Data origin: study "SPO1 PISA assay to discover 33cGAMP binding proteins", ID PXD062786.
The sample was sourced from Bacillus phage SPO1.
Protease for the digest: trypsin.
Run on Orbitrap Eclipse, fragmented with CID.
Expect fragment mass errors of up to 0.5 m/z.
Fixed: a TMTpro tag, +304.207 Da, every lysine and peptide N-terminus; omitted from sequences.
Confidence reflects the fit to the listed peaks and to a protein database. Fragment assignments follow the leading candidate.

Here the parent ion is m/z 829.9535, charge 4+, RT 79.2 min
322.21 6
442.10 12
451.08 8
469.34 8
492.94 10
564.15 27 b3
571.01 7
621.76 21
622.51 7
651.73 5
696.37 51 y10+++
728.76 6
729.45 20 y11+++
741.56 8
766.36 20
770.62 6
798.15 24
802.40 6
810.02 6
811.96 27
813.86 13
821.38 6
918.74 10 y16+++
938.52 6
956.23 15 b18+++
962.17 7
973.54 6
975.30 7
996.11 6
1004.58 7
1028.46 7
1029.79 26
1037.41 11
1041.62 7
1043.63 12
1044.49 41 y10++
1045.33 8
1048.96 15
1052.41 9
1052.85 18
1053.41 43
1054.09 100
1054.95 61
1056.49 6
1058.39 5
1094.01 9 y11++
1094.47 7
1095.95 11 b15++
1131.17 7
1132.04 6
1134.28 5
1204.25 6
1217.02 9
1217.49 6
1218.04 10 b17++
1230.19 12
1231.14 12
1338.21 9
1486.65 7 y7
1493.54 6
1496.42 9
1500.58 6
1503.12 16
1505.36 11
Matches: {"STASTSYEVPKAEDDEDKK": 0.98}
Modifications: only the fixed ones
Precursor error: +0.6 ppm
Explained intensity: 22%
Backbone bonds with an ion: 7 of 18
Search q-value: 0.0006
Measured neutral mass: 3315.785 Da